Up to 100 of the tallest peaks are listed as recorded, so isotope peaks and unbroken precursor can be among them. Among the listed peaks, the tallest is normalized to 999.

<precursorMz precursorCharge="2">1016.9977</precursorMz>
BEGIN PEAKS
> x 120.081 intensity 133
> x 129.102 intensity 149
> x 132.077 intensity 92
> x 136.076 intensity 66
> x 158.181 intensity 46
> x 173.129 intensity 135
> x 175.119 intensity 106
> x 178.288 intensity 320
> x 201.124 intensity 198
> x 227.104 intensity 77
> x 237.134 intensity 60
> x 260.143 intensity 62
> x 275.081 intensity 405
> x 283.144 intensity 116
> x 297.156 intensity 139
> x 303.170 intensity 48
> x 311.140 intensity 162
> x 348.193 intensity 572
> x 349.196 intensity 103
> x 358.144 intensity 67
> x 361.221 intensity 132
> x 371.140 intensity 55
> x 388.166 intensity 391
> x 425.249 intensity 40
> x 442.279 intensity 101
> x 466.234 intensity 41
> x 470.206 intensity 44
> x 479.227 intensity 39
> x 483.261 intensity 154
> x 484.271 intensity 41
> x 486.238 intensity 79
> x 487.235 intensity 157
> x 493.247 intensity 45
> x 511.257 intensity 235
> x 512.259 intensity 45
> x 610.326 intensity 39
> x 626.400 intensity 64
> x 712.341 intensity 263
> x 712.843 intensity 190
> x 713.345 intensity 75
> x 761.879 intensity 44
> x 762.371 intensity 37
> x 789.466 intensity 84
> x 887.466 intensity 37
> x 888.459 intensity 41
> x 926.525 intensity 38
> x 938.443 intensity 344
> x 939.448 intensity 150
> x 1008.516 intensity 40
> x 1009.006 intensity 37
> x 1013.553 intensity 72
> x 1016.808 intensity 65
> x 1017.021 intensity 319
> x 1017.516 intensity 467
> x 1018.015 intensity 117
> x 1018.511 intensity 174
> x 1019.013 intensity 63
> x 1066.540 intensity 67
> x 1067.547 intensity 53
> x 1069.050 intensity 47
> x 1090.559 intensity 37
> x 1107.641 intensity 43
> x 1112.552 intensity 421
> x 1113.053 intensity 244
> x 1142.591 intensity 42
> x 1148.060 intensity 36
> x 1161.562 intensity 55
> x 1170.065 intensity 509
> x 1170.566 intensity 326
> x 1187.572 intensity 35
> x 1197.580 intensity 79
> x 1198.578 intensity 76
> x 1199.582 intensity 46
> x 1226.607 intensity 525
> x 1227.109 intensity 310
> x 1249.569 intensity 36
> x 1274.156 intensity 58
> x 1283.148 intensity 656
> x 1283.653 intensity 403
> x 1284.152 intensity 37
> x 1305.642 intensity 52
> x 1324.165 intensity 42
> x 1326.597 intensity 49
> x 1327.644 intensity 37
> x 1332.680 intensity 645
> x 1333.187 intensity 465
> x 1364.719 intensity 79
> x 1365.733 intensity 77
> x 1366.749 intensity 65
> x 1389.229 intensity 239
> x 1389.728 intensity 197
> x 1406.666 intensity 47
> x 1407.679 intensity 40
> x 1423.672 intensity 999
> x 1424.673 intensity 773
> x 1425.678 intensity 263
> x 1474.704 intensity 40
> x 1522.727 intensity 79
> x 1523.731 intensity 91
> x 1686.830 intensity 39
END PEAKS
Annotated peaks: 175.119: y(1), 361.221: y(3), 938.443: y(8), 1066.540: y(9), 1197.580: y(10), 1423.672: y(12), 712.341: y(12)++, 761.879: y(13)++, 201.124: b(2), 348.193: b(3), 511.257: b(4), 610.326: b(5), 493.247: b(4)-H2O, 173.129: a(2), 483.261: a(4), 358.144: internal-PEM, 486.238: internal-PEMK, 120.081: immonium F, 136.076: immonium Y, 349.196: b(3) isotope, 512.259: b(4) isotope, 712.843: y(12)++ isotope, 713.345: y(12)++ 2nd isotope, 939.448: y(8) isotope, 1067.547: y(9) isotope, 1198.578: y(10) isotope, 1199.582: y(10) 2nd isotope, 1424.673: y(12) isotope, 1425.678: y(12) 2nd isotope
Candidate: SIFYVPEMKPSMFDVSR
Certainty: 99%
Alternatives: none
PTMs: none | Formula: C93H141N21O26S2 | Error: +0.5 ppm | Backbone bonds with an ion: 9 of 16 | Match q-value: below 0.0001 | From protein: Heat shock protein 75 kDa, mitochondrial (Trap1, Q9CQN1) | Residues whose order the peaks leave open: S1-I2, P6-E7, P10-D14, V15-S16
Another precursor seems to contribute: NC[Carbamidomethyl]IVLIDSTPYRQWYESHYALPLGR (3+, m/z 1017.84): 275.081: b(2), 388.166: b(3), 442.279: y(4), 487.235: b(4), 626.400: y(6), 789.466: y(7), 926.525: y(8), 1013.553: y(9), 1142.591: y(10)

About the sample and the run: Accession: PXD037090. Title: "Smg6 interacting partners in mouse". This sample is of Mus musculus origin. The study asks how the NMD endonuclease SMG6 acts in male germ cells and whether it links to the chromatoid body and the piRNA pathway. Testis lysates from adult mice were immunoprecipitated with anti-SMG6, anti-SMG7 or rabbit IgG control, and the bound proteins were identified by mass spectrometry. Experimental condition: material: chromatoid body from testis; genotype: Smg6 germ-cell conditional knockout (Ngn3-Cre); extract: DDX4 immunoprecipitation (chromatoid body isolation). The digest was prepared with trypsin. Instrument used: LTQ Orbitrap Elite. Fragmentation used: HCD.